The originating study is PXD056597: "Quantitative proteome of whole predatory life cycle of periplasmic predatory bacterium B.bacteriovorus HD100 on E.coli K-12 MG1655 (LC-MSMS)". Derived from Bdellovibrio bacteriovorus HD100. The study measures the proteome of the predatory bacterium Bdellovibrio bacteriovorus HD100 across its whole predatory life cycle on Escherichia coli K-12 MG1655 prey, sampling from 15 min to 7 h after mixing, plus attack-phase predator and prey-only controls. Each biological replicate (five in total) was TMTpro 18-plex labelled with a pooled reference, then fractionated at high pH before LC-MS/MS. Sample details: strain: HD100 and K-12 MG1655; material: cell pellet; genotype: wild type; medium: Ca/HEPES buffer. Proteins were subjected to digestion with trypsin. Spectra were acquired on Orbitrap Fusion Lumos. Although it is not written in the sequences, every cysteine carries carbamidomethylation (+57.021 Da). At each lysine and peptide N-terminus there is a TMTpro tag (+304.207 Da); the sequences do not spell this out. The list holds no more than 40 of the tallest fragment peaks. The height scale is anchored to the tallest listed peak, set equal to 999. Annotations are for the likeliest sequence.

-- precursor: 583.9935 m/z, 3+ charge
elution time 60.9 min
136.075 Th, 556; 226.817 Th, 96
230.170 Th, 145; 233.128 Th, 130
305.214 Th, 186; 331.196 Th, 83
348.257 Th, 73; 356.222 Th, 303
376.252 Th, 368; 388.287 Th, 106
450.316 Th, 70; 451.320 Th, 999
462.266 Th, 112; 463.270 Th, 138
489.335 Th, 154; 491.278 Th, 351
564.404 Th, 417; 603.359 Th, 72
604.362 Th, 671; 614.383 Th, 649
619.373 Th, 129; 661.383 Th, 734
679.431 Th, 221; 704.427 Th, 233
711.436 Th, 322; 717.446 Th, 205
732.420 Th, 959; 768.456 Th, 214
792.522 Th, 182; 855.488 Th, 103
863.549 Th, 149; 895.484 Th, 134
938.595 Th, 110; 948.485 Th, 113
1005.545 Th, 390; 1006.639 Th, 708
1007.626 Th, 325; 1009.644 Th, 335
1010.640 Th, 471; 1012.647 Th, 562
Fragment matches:
y1	451.320
b5	732.420
b4	661.383
b3	604.362
y2	614.383
imm(Y)	136.075
b1	376.252
b2	491.278
y3	711.436
y3++	356.222
a5	704.427
y4	768.456
intact tag	305.214
b6	895.484
y5	855.488
a1	348.257
Candidate sequences: {"ADLGAYSGPYK": "99%"}
Mods: only the fixed ones
Formula: C68[13C]14H126N14[15N]4O23
Calculated monoisotopic mass: 1748.9594 Da
Explained intensity: 56%
Cleavages seen: 10 of 10
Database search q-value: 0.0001
Protein match: ABC-type dipeptide/oligopeptide/nickel transport systems (oppA, Q6MLN5)
Protein positions: 174-184
Neutral mass: 1748.959 Da
Stretches of unproven order: none